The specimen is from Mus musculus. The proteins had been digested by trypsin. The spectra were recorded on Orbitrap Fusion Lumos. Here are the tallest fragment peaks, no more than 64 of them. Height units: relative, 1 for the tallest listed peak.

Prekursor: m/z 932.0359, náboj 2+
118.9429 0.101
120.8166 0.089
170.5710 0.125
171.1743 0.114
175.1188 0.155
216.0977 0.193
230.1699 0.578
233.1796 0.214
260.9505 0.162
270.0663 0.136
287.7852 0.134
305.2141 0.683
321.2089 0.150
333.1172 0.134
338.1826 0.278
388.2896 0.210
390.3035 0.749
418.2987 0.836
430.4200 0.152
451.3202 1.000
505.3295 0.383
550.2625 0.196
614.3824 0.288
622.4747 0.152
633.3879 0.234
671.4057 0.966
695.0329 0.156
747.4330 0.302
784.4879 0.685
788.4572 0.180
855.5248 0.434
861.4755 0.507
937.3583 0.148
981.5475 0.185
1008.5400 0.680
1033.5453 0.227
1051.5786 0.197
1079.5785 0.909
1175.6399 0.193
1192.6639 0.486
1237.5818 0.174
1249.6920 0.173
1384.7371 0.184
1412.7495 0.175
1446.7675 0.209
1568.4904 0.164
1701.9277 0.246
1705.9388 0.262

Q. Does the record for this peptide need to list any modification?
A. Yes, record a TMTpro tag on the N-terminus and a TMTpro tag on K11.

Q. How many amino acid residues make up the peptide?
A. The peptide is 11 residues long.

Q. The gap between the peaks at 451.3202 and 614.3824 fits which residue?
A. The separation is 163.0622, consistent with tyrosine (Y) at residue mass 163.0633.

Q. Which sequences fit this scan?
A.
1. [+304.2071]-LSQNNFALGYK[+304.2071] (prob. 99%)

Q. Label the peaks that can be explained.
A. y1 +K[+304.2071] 451.3202, y2 +Y 614.3824, y3 +G 671.4057, y4 +L 784.4879, y5 +A 855.5248, b1 +[+304.2071]-L 418.2987, b2 +S 505.3295, b3 +Q 633.3879, b4 +N 747.4330, b5 +N 861.4755, b6 +F 1008.5400, b7 +A 1079.5785, b8 +L 1192.6639, b9 +G 1249.6920, b10 +Y 1412.7495, b8-NH3 1175.6399, a1 390.3035, a7 1051.5786, SQ internal 216.0977, tag ion 305.2141

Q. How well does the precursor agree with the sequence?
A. Error in ppm: +1.4 (calculated m/z 932.0346).

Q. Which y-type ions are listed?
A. y1, y2, y3, y4 and y5.

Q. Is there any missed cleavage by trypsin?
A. None present.